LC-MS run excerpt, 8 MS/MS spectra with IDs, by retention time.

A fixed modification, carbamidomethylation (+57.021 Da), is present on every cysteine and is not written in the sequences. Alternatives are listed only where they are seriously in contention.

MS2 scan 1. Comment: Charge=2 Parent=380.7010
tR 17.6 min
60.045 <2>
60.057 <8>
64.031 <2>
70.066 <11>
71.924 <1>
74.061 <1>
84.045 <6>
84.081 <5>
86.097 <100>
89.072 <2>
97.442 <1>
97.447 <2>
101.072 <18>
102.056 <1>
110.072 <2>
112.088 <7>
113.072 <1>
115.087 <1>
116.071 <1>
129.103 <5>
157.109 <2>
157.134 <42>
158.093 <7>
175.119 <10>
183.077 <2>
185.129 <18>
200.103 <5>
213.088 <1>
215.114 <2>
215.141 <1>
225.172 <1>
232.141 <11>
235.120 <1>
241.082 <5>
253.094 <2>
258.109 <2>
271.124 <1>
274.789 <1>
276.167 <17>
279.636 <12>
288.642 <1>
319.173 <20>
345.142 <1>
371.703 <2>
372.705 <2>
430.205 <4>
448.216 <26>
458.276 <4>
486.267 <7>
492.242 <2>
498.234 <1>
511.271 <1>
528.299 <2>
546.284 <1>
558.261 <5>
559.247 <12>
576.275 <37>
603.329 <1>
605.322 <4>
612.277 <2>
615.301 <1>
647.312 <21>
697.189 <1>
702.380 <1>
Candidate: LAQESGR, 99%
Mods: none; Chemical formula: C30H53N11O12; Share of listed intensity explained: 77%; Order taken from the database: none
Assignments:
60.045 <2> [immonium S]
60.057 <8> [unknown]
64.031 <2> [unknown]
70.066 <11> [unknown]
71.924 <1> [unknown]
74.061 <1> [unknown]
84.045 <6> [immonium E-H2O]
84.081 <5> [unknown]
86.097 <100> [immonium L/I]
89.072 <2> [unknown]
97.442 <1> [unknown]
97.447 <2> [unknown]
101.072 <18> [immonium Q]
102.056 <1> [immonium E]
110.072 <2> [unknown]
112.088 <7> [immonium R-NH3]
113.072 <1> [unknown]
115.087 <1> [unknown]
116.071 <1> [unknown]
129.103 <5> [unknown]
157.109 <2> [y1-H2O+]
157.134 <42> [a2+]
158.093 <7> [y1-NH3+]
175.119 <10> [y1+]
183.077 <2> [unknown]
185.129 <18> [b2+]
200.103 <5> [internal AQ]
213.088 <1> [unknown]
215.114 <2> [y2-NH3+]
215.141 <1> [unknown]
225.172 <1> [unknown]
232.141 <11> [y2+]
235.120 <1> [unknown]
241.082 <5> [unknown]
253.094 <2> [unknown]
258.109 <2> [internal QE]
271.124 <1> [unknown]
274.789 <1> [unknown]
276.167 <17> [unknown]
279.636 <12> [y5-H2O++]
288.642 <1> [y5++]
319.173 <20> [y3+]
345.142 <1> [internal QES]
371.703 <2> [unknown]
372.705 <2> [unknown]
430.205 <4> [y4-H2O+]
448.216 <26> [y4+]
458.276 <4> [unknown]
486.267 <7> [unknown]
492.242 <2> [unknown]
498.234 <1> [unknown]
511.271 <1> [unknown]
528.299 <2> [unknown]
546.284 <1> [unknown]
558.261 <5> [y5-H2O+]
559.247 <12> [y5-NH3+]
576.275 <37> [y5+]
603.329 <1> [unknown]
605.322 <4> [unknown]
612.277 <2> [unknown]
615.301 <1> [unknown]
647.312 <21> [y6+]
697.189 <1> [unknown]
702.380 <1> [unknown]

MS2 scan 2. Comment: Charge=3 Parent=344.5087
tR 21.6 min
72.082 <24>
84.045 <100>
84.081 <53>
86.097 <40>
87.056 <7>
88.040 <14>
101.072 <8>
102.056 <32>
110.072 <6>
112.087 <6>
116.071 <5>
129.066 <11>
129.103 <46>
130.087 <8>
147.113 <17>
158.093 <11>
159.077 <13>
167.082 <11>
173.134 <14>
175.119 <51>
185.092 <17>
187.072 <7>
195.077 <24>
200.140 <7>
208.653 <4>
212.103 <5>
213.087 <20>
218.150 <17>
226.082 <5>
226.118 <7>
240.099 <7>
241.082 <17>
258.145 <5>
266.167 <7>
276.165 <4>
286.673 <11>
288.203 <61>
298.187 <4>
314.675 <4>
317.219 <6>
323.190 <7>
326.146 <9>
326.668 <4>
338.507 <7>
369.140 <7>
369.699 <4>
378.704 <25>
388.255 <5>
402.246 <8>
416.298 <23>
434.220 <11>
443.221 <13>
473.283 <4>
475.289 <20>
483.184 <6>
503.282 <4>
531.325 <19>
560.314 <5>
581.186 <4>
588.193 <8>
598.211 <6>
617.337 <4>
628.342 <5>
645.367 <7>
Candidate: QEENDKLR, 99%
Mods: none; Chemical formula: C41H70N14O17; Share of listed intensity explained: 60%; Order taken from the database: Q1-E3
Assignments:
72.082 <24> [unknown]
84.045 <100> [immonium E-H2O]
84.081 <53> [immonium K-NH3]
86.097 <40> [immonium L/I]
87.056 <7> [immonium N]
88.040 <14> [immonium D]
101.072 <8> [a1+]
102.056 <32> [immonium E]
110.072 <6> [unknown]
112.087 <6> [immonium R-NH3]
116.071 <5> [unknown]
129.066 <11> [unknown]
129.103 <46> [unknown]
130.087 <8> [unknown]
147.113 <17> [unknown]
158.093 <11> [y1-NH3+]
159.077 <13> [unknown]
167.082 <11> [unknown]
173.134 <14> [unknown]
175.119 <51> [y1+]
185.092 <17> [unknown]
187.072 <7> [unknown]
195.077 <24> [unknown]
200.140 <7> [y3-NH3++]
208.653 <4> [y3++]
212.103 <5> [unknown]
213.087 <20> [unknown]
218.150 <17> [unknown]
226.082 <5> [unknown]
226.118 <7> [unknown]
240.099 <7> [b2-H2O+]
241.082 <17> [b2-NH3+]
258.145 <5> [unknown]
266.167 <7> [y4++]
276.165 <4> [unknown]
286.673 <11> [unknown]
288.203 <61> [y2+]
298.187 <4> [unknown]
314.675 <4> [y5-NH3++]
317.219 <6> [unknown]
323.190 <7> [y5++]
326.146 <9> [unknown]
326.668 <4> [unknown]
338.507 <7> [p-H2O+++]
369.140 <7> [b3-H2O+]
369.699 <4> [unknown]
378.704 <25> [y6-H2O++]
388.255 <5> [unknown]
402.246 <8> [unknown]
416.298 <23> [y3+]
434.220 <11> [unknown]
443.221 <13> [y7-H2O++]
473.283 <4> [unknown]
475.289 <20> [unknown]
483.184 <6> [b4-H2O+]
503.282 <4> [unknown]
531.325 <19> [y4+]
560.314 <5> [unknown]
581.186 <4> [unknown]
588.193 <8> [unknown]
598.211 <6> [b5-H2O+]
617.337 <4> [unknown]
628.342 <5> [y5-NH3+]
645.367 <7> [y5+]

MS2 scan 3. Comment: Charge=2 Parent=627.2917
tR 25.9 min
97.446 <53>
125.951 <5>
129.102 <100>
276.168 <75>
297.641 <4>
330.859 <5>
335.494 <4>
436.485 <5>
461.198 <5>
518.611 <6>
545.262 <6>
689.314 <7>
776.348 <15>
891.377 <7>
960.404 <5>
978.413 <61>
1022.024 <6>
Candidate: FKSDSGSPGDTR, 99%
Mods: none; Chemical formula: C51H80N16O21; Share of listed intensity explained: 49%; Order taken from the database: F1-K2, G6-S7, P8-D10, T11-R12
Assignments:
97.446 <53> [unknown]
125.951 <5> [unknown]
129.102 <100> [unknown]
276.168 <75> [b2+]
297.641 <4> [unknown]
330.859 <5> [unknown]
335.494 <4> [unknown]
436.485 <5> [unknown]
461.198 <5> [b4-NH3+]
518.611 <6> [unknown]
545.262 <6> [y5+]
689.314 <7> [y7+]
776.348 <15> [y8+]
891.377 <7> [y9+]
960.404 <5> [b10-H2O+]
978.413 <61> [b10+]
1022.024 <6> [unknown]

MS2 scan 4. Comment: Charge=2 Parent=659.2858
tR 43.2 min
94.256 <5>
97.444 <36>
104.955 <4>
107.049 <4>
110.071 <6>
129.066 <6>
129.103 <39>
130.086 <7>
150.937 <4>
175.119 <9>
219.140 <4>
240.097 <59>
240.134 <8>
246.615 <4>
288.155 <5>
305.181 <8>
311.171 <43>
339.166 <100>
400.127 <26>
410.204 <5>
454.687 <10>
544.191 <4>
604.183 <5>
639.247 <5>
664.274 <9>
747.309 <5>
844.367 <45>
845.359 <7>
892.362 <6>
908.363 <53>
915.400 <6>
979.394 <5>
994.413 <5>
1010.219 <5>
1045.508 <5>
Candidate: [-17.0265]-QQVAPM[+15.9949]DDETGK, 90%
Mods: cyclisation to pyroglutamate on the N-terminus and oxidation on M6; Chemical formula: C53H84N14O23S; Share of listed intensity explained: 72%; Order taken from the database: Q1-Q2, P5-M6, D7-E9, T10-K12
Assignments:
94.256 <5> [unknown]
97.444 <36> [unknown]
104.955 <4> [unknown]
107.049 <4> [unknown]
110.071 <6> [unknown]
129.066 <6> [unknown]
129.103 <39> [y1-H2O+]
130.086 <7> [y1-NH3+]
150.937 <4> [unknown]
175.119 <9> [unknown]
219.140 <4> [unknown]
240.097 <59> [b2+]
240.134 <8> [unknown]
246.615 <4> [unknown]
288.155 <5> [y3-NH3+]
305.181 <8> [y3+]
311.171 <43> [a3+]
339.166 <100> [b3+]
400.127 <26> [unknown]
410.204 <5> [b4+]
454.687 <10> [y8++]
544.191 <4> [unknown]
604.183 <5> [unknown]
639.247 <5> [unknown]
664.274 <9> [y6+]
747.309 <5> [y7-CH4SO+]
844.367 <45> [y8-CH4SO+]
845.359 <7> [unknown]
892.362 <6> [unknown]
908.363 <53> [y8+]
915.400 <6> [y9-CH4SO+]
979.394 <5> [y9+]
994.413 <5> [unknown]
1010.219 <5> [unknown]
1045.508 <5> [unknown]

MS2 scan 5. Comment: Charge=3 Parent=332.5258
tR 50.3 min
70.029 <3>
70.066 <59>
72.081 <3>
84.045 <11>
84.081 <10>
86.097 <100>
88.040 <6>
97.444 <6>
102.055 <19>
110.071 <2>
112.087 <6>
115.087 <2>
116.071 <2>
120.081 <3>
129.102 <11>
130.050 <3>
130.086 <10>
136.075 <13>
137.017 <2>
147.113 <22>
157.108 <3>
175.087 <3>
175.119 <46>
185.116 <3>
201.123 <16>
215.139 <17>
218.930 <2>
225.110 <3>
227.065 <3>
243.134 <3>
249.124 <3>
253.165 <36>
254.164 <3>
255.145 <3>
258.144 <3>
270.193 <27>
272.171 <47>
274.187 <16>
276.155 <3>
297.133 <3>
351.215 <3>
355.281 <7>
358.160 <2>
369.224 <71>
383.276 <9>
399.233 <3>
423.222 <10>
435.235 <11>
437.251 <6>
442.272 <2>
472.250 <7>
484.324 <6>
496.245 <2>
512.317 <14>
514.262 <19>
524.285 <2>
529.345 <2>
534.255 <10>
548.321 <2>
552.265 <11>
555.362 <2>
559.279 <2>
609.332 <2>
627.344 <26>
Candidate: IRIEDPPR, 99%
Mods: none; Chemical formula: C43H74N14O13; Share of listed intensity explained: 72%; Order taken from the database: I1-R2
Assignments:
70.029 <3> [unknown]
70.066 <59> [immonium P]
72.081 <3> [unknown]
84.045 <11> [immonium E-H2O]
84.081 <10> [unknown]
86.097 <100> [immonium L/I]
88.040 <6> [immonium D]
97.444 <6> [unknown]
102.055 <19> [immonium E]
110.071 <2> [unknown]
112.087 <6> [immonium R-NH3]
115.087 <2> [unknown]
116.071 <2> [unknown]
120.081 <3> [unknown]
129.102 <11> [unknown]
130.050 <3> [unknown]
130.086 <10> [unknown]
136.075 <13> [unknown]
137.017 <2> [unknown]
147.113 <22> [unknown]
157.108 <3> [y1-H2O+]
175.087 <3> [unknown]
175.119 <46> [y1+]
185.116 <3> [y3++]
201.123 <16> [unknown]
215.139 <17> [internal IE-CO]
218.930 <2> [unknown]
225.110 <3> [unknown]
227.065 <3> [unknown]
243.134 <3> [internal IE]
249.124 <3> [unknown]
253.165 <36> [b2-NH3+]
254.164 <3> [unknown]
255.145 <3> [y2-NH3+]
258.144 <3> [unknown]
270.193 <27> [b2+]
272.171 <47> [y2+]
274.187 <16> [unknown]
276.155 <3> [unknown]
297.133 <3> [unknown]
351.215 <3> [y3-H2O+]
355.281 <7> [a3+]
358.160 <2> [internal IED]
369.224 <71> [y3+]
383.276 <9> [b3+]
399.233 <3> [internal RIE]
423.222 <10> [unknown]
435.235 <11> [unknown]
437.251 <6> [unknown]
442.272 <2> [unknown]
472.250 <7> [unknown]
484.324 <6> [a4+]
496.245 <2> [unknown]
512.317 <14> [b4+]
514.262 <19> [internal RIED]
524.285 <2> [unknown]
529.345 <2> [unknown]
534.255 <10> [unknown]
548.321 <2> [unknown]
552.265 <11> [unknown]
555.362 <2> [unknown]
559.279 <2> [unknown]
609.332 <2> [b5-H2O+]
627.344 <26> [b5+]

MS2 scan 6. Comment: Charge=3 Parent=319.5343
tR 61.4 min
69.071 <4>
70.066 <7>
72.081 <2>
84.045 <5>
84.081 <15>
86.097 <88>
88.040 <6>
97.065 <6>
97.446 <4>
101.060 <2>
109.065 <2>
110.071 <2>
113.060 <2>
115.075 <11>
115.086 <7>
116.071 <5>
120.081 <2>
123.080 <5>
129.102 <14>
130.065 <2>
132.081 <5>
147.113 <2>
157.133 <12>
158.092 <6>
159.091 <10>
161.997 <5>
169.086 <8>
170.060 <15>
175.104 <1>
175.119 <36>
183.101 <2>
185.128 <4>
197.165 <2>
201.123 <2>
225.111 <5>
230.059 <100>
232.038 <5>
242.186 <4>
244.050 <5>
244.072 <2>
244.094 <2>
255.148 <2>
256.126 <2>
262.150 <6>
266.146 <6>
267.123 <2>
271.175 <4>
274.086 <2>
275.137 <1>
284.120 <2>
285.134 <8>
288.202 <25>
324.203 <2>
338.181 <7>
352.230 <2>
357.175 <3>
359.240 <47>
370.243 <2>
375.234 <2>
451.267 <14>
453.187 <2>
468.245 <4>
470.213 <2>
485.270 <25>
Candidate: KIQDLAIR, 99%
Mods: none; Chemical formula: C42H77N13O12; Share of listed intensity explained: 49%; Order taken from the database: K1-I2
Assignments:
69.071 <4> [unknown]
70.066 <7> [unknown]
72.081 <2> [unknown]
84.045 <5> [immonium Q-NH3]
84.081 <15> [immonium K-NH3]
86.097 <88> [immonium L/I]
88.040 <6> [immonium D]
97.065 <6> [unknown]
97.446 <4> [unknown]
101.060 <2> [unknown]
109.065 <2> [unknown]
110.071 <2> [unknown]
113.060 <2> [unknown]
115.075 <11> [unknown]
115.086 <7> [unknown]
116.071 <5> [unknown]
120.081 <2> [unknown]
123.080 <5> [unknown]
129.102 <14> [unknown]
130.065 <2> [unknown]
132.081 <5> [unknown]
147.113 <2> [unknown]
157.133 <12> [internal LA-CO]
158.092 <6> [y1-NH3+]
159.091 <10> [unknown]
161.997 <5> [unknown]
169.086 <8> [unknown]
170.060 <15> [unknown]
175.104 <1> [unknown]
175.119 <36> [y1+]
183.101 <2> [unknown]
185.128 <4> [internal LA]
197.165 <2> [unknown]
201.123 <2> [unknown]
225.111 <5> [unknown]
230.059 <100> [unknown]
232.038 <5> [unknown]
242.186 <4> [b2+]
244.050 <5> [unknown]
244.072 <2> [unknown]
244.094 <2> [internal QD]
255.148 <2> [unknown]
256.126 <2> [unknown]
262.150 <6> [unknown]
266.146 <6> [unknown]
267.123 <2> [unknown]
271.175 <4> [y2-NH3+]
274.086 <2> [unknown]
275.137 <1> [unknown]
284.120 <2> [unknown]
285.134 <8> [unknown]
288.202 <25> [y2+]
324.203 <2> [unknown]
338.181 <7> [unknown]
352.230 <2> [b3-H2O+]
357.175 <3> [internal IQD]
359.240 <47> [y3+]
370.243 <2> [b3+]
375.234 <2> [unknown]
451.267 <14> [unknown]
453.187 <2> [unknown]
468.245 <4> [b4-NH3+]
470.213 <2> [unknown]
485.270 <25> [b4+]

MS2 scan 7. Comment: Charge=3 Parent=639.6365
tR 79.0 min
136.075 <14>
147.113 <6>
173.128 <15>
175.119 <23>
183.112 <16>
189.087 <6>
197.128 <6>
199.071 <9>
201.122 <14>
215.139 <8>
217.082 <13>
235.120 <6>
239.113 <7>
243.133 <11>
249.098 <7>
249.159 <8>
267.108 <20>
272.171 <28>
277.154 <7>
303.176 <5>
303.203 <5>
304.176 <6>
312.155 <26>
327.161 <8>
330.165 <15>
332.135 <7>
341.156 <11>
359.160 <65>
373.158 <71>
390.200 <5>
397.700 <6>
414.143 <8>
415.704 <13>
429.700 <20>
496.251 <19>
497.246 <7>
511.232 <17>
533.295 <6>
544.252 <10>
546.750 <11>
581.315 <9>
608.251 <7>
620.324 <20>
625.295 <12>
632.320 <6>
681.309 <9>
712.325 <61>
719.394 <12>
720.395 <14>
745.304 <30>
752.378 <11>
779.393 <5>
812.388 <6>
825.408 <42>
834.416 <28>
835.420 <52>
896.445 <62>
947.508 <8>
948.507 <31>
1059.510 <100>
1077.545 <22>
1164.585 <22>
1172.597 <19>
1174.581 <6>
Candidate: HEM[+15.9949]PPHIYAISESAYR, 99%
Mods: oxidation on M3; Chemical formula: C85H125N23O26S; Share of listed intensity explained: 62%; Order taken from the database: H1-E2, S13-Y15
Assignments:
136.075 <14> [immonium Y]
147.113 <6> [unknown]
173.128 <15> [internal IS-CO]
175.119 <23> [y1+]
183.112 <16> [internal IS-H2O]
189.087 <6> [internal SE-CO]
197.128 <6> [unknown]
199.071 <9> [internal SE-H2O]
201.122 <14> [internal IS]
215.139 <8> [unknown]
217.082 <13> [internal SE]
235.120 <6> [internal PH]
239.113 <7> [a2+]
243.133 <11> [unknown]
249.098 <7> [b2-H2O+]
249.159 <8> [internal IY-CO]
267.108 <20> [b2+]
272.171 <28> [unknown]
277.154 <7> [internal IY]
303.176 <5> [unknown]
303.203 <5> [unknown]
304.176 <6> [unknown]
312.155 <26> [internal ISE-H2O]
327.161 <8> [unknown]
330.165 <15> [internal ISE]
332.135 <7> [unknown]
341.156 <11> [unknown]
359.160 <65> [unknown]
373.158 <71> [b6++]
390.200 <5> [unknown]
397.700 <6> [unknown]
414.143 <8> [b3+]
415.704 <13> [unknown]
429.700 <20> [b7++]
496.251 <19> [y4+]
497.246 <7> [unknown]
511.232 <17> [b8++]
533.295 <6> [unknown]
544.252 <10> [b5-CH4SO+]
546.750 <11> [b9++]
581.315 <9> [unknown]
608.251 <7> [b5+]
620.324 <20> [unknown]
625.295 <12> [y5+]
632.320 <6> [unknown]
681.309 <9> [b6-CH4SO+]
712.325 <61> [y6+]
719.394 <12> [unknown]
720.395 <14> [unknown]
745.304 <30> [b6+]
752.378 <11> [y13++]
779.393 <5> [unknown]
812.388 <6> [unknown]
825.408 <42> [y7+]
834.416 <28> [unknown]
835.420 <52> [unknown]
896.445 <62> [y8+]
947.508 <8> [unknown]
948.507 <31> [unknown]
1059.510 <100> [y9+]
1077.545 <22> [unknown]
1164.585 <22> [unknown]
1172.597 <19> [y10+]
1174.581 <6> [unknown]

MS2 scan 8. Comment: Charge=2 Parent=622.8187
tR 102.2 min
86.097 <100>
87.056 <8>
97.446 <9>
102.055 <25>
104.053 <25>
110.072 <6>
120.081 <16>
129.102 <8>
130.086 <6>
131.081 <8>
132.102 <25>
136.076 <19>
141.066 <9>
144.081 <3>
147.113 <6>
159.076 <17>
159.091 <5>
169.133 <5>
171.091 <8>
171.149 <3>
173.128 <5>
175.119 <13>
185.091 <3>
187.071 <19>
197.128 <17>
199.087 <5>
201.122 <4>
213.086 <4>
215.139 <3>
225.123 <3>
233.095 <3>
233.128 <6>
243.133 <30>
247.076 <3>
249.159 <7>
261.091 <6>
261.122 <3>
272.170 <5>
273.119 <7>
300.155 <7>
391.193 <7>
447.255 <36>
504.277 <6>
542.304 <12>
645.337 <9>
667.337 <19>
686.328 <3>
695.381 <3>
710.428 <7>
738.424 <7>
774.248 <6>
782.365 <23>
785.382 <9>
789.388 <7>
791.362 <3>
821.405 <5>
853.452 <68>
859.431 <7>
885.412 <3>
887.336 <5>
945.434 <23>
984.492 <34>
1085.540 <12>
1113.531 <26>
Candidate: TGNIRPVDMEI, 99%
Mods: none; Chemical formula: C52H89N15O18S; Share of listed intensity explained: 58%; Order taken from the database: T1-G2, P6-V7
Assignments:
86.097 <100> [immonium L/I]
87.056 <8> [immonium N]
97.446 <9> [unknown]
102.055 <25> [immonium E]
104.053 <25> [immonium M]
110.072 <6> [unknown]
120.081 <16> [unknown]
129.102 <8> [unknown]
130.086 <6> [unknown]
131.081 <8> [a2+]
132.102 <25> [y1+]
136.076 <19> [unknown]
141.066 <9> [b2-H2O+]
144.081 <3> [unknown]
147.113 <6> [unknown]
159.076 <17> [b2+]
159.091 <5> [unknown]
169.133 <5> [internal PV-CO]
171.091 <8> [unknown]
171.149 <3> [unknown]
173.128 <5> [unknown]
175.119 <13> [unknown]
185.091 <3> [unknown]
187.071 <19> [unknown]
197.128 <17> [internal PV]
199.087 <5> [unknown]
201.122 <4> [unknown]
213.086 <4> [unknown]
215.139 <3> [unknown]
225.123 <3> [unknown]
233.095 <3> [internal ME-CO]
233.128 <6> [unknown]
243.133 <30> [y2-H2O+]
247.076 <3> [internal DM]
249.159 <7> [unknown]
261.091 <6> [internal ME]
261.122 <3> [unknown]
272.170 <5> [unknown]
273.119 <7> [b3+]
300.155 <7> [unknown]
391.193 <7> [unknown]
447.255 <36> [unknown]
504.277 <6> [unknown]
542.304 <12> [b5+]
645.337 <9> [unknown]
667.337 <19> [unknown]
686.328 <3> [unknown]
695.381 <3> [unknown]
710.428 <7> [a7+]
738.424 <7> [b7+]
774.248 <6> [unknown]
782.365 <23> [unknown]
785.382 <9> [unknown]
789.388 <7> [unknown]
791.362 <3> [unknown]
821.405 <5> [unknown]
853.452 <68> [b8+]
859.431 <7> [y7+]
885.412 <3> [unknown]
887.336 <5> [unknown]
945.434 <23> [unknown]
984.492 <34> [b9+]
1085.540 <12> [a10+]
1113.531 <26> [b10+]

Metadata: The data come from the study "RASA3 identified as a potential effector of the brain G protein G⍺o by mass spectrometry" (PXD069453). organism=Mus musculus. Sample conditions: material: whole brain lysate immunoprecipitate; treatment: control IgG IP; extract: gel plug in-gel tryptic digest. Protein cleavage by trypsin. Acquired on Q Exactive Plus with HCD.